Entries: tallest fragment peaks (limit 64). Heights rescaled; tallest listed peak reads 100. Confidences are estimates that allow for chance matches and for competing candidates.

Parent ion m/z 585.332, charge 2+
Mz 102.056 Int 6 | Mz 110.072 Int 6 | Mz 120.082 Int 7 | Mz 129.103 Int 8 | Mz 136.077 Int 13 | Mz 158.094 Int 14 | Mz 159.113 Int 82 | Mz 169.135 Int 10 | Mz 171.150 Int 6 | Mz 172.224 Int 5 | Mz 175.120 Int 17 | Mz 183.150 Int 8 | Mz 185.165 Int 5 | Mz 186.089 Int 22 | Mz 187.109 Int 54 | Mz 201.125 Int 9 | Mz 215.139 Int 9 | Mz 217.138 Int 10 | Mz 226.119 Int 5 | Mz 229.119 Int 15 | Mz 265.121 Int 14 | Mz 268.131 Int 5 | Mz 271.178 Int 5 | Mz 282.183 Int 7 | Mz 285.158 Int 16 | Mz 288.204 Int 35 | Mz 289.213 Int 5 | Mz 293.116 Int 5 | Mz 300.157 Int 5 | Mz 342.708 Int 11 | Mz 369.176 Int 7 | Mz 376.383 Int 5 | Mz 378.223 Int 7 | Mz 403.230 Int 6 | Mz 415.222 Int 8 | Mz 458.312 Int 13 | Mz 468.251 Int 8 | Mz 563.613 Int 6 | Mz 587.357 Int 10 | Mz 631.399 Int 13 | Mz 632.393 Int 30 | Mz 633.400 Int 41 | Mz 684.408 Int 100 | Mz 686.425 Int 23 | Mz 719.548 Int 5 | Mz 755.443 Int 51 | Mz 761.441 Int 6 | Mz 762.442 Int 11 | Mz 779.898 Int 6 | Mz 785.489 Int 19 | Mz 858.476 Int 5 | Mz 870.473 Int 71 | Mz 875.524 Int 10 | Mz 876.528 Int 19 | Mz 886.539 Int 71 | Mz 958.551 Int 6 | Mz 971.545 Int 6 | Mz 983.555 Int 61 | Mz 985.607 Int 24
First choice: SVLDAPLADLR (near certain, 99%)
Chemical formula: C51H88N14O17
Neutral mass: 1168.649 Da
Labelled peaks: y1-NH3 = 158.094; a2 = 159.113; y1 = 175.120; b2 = 187.109; int(LD-CO) = 201.125; int(LD) = 229.119; y2-NH3 = 271.178; b3-H2O = 282.183; y2 = 288.204; int(LDA) = 300.157; y6²⁺ = 342.708; y7²⁺ = 378.223; y3 = 403.230; b4 = 415.222; b5-H2O = 468.251; y5 = 587.357; y6 = 684.408; y7 = 755.443; y8 = 870.473; y9 = 983.555

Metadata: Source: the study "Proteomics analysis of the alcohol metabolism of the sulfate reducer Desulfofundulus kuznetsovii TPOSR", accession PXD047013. The sample was prepared from Desulfofundulus sp. TPOSR. Recorded for this sample: strain: TPOSR (DSM 110707); genome: GCF_011393055.1; material: cells; treatment: lactate (20 mM) as electron donor; time: mid-exponential phase. Protease used: trypsin. Instrument = Orbitrap Exploris 480; fragmentation = HCD.